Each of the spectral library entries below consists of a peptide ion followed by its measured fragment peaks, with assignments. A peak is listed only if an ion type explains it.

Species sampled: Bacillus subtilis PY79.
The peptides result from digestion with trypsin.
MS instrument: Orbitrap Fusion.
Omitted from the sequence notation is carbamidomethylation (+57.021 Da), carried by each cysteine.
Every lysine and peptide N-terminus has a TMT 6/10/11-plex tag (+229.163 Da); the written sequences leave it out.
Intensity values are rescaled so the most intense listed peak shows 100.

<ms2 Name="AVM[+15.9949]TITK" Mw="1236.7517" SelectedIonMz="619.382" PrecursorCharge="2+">
<mz>230.171 273.213 301.208 372.282 376.277 400.277 460.300 477.325 483.315 584.362 590.410 610.377 648.361 674.431 691.457 697.448 774.495 798.494 873.563</mz>
<I>100.0 17.8 33.8 46.4 34.7 22.7 3.7 24.8 10.8 15.4 20.9 4.5 3.2 3.5 14.3 14.8 30.1 5.6 21.5</I>
<annotation>"whole tag" "a1" "b1" "a2" "y1" "b2" "y2-NH3" "y2" "b3-CH4SO" "b4-CH4SO" "y3" "p-H2O²⁺" "b4" "y4-NH3" "y4" "b5-CH4SO" "y5-CH4SO" "b6-CH4SO" "y6-CH4SO"</annotation>
</ms2>
Confidence in the match: almost certain

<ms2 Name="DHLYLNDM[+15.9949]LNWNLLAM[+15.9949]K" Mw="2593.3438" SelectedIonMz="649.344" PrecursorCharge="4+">
<mz>110.071 136.075 159.092 228.135 230.171 241.632 273.135 297.679 301.130 345.198 376.277 377.114 379.706 454.262 459.314 482.257 523.313 530.352 567.346 594.350 595.344 643.436 707.434 730.413 756.521 758.406 870.564 871.489 985.534 1083.540 1100.561 1183.603 1230.581 1247.598 1410.728 1457.703 1474.723 1475.726</mz>
<I>5.9 17.1 23.3 3.8 28.2 3.5 3.8 4.1 5.5 11.0 39.4 4.1 11.8 6.2 30.3 44.8 21.3 78.9 6.2 29.5 71.6 27.9 13.9 13.6 5.7 38.2 3.5 30.1 18.0 13.9 100.0 13.1 5.8 58.4 11.6 5.6 10.3 13.2</I>
<annotation>"immonium H" "immonium Y" "immonium W" "internal-LN" "whole tag" "b2²⁺" "internal-NW-CO" "y3²⁺" "internal-NW" "b1" "y1" "internal-NDM[+15.9949]" "b4²⁺" "a2" "y2-CH4SO" "b2" "y2" "y3-CH4SO" "a3" "y3" "b3" "y4-CH4SO" "y4" "a4" "y5-CH4SO" "b4" "y6-CH4SO" "b5" "b6" "b7-NH3" "b7" "b8-CH4SO" "b8-NH3" "b8" "b10-CH4SO" "b10-NH3" "b10" "b10 M+1"</annotation>
</ms2>
Confidence in the match: almost certain

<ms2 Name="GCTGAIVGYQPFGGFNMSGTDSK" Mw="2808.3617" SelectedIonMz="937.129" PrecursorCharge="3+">
<mz>101.071 120.081 136.076 217.134 230.171 245.129 262.119 287.192 292.131 302.151 359.173 376.277 447.223 463.309 506.243 548.273 578.336 605.293 620.285 648.336 676.331 679.383 736.407 761.419 789.415 805.428 823.438 888.483 945.504 954.478 1068.522 1080.573 1108.567 1208.631 1215.587 1236.628 1329.634 1476.699 1573.757</mz>
<I>4.8 11.1 29.4 16.3 47.5 5.0 7.4 3.8 4.1 7.8 6.8 16.1 4.4 37.4 3.3 6.1 7.6 22.1 3.7 25.6 100.0 6.2 23.0 17.9 87.7 4.4 38.8 42.3 55.3 15.7 11.9 13.7 21.3 4.5 4.8 15.3 7.1 3.2 4.2</I>
<annotation>"immonium Q" "immonium F" "immonium Y" "internal-PF-CO" "whole tag" "internal-PF" "internal-FN" "b1" "internal-YQ" "internal-PFG" "internal-PFGG" "y1" "b2" "y2" "internal-PFGGF" "b3" "y3" "b4" "internal-PFGGFN" "a5" "b5" "y4" "y5" "a6" "b6" "y6-H2O" "y6" "b7" "b8" "y7" "y8" "a9" "b9" "a10" "y9" "b10" "y11" "y12" "y13"</annotation>
</ms2>
Confidence in the match: almost certain

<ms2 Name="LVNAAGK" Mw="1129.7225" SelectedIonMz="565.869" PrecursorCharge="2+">
<mz>230.171 315.261 343.256 376.277 442.325 504.337 556.369 575.375 599.411 627.406 689.419 755.466 788.488 1130.732</mz>
<I>76.0 22.3 25.8 18.6 11.5 9.0 10.1 8.2 2.9 7.2 17.3 5.4 25.9 100.0</I>
<annotation>"whole tag" "a1" "b1" "y1" "b2" "y3" "b3" "y4" "a4" "b4" "y5" "b6" "y6" "p"</annotation>
</ms2>
Confidence in the match: almost certain